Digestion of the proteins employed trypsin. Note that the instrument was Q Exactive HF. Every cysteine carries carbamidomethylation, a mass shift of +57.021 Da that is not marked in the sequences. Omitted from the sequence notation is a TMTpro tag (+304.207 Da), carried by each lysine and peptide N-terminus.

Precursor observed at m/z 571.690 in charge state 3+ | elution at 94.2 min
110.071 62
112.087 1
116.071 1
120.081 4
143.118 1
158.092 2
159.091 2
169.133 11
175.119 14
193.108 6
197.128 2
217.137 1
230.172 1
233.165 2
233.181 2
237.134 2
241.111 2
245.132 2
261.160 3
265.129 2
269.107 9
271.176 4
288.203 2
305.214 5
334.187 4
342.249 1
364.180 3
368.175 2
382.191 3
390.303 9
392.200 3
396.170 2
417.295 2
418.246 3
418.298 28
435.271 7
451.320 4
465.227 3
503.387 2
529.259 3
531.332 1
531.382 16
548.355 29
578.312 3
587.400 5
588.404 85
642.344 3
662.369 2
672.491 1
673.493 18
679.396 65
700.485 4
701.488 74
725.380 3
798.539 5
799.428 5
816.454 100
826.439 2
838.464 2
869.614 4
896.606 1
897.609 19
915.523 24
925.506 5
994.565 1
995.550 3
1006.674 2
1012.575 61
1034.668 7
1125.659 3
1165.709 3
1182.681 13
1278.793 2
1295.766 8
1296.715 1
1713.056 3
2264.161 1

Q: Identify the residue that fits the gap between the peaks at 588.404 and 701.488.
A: Here the gap is 113.084, a match for leucine or isoleucine (L/I) with its residue mass of 113.084.

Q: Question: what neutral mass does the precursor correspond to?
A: 1712.048 Da, the result of (m/z minus 1.00728) times 3.

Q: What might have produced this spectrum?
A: LIGLPVHMLFLR - almost certain

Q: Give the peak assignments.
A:
175.119 → y1
288.203 → y2
435.271 → y3
548.355 → y4
679.396 → y5
816.454 → y6
915.523 → y7
1012.575 → y8
1125.659 → y9
1182.681 → y10
1295.766 → y11
418.298 → b1
531.382 → b2
588.404 → b3
701.488 → b4
798.539 → b5
897.609 → b6
1034.668 → b7
1165.709 → b8
1278.793 → b9
158.092 → y1-NH3
271.176 → y2-NH3
418.246 → y3-NH3
531.332 → y4-NH3
662.369 → y5-NH3
799.428 → y6-NH3
995.550 → y8-NH3
390.303 → a1
503.387 → a2
673.493 → a4
869.614 → a6
1006.674 → a7
1713.056 → precursor
169.133 → int PV-CO
197.128 → int PV
217.137 → int ML-CO
233.165 → int LF-CO
237.134 → int VH
241.111 → int HM-CO
245.132 → int ML
261.160 → int LF
269.107 → int HM
334.187 → int PVH
368.175 → int VHM
382.191 → int HML
392.200 → int MLF
465.227 → int PVHM
529.259 → int HMLF
578.312 → int PVHML
725.380 → int PVHMLF
110.071 → imm(H)
112.087 → imm(R-NH3)
120.081 → imm(F)
305.214 → whole tag

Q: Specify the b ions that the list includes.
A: b1, b2, b3, b4, b5, b6, b7, b8 and b9.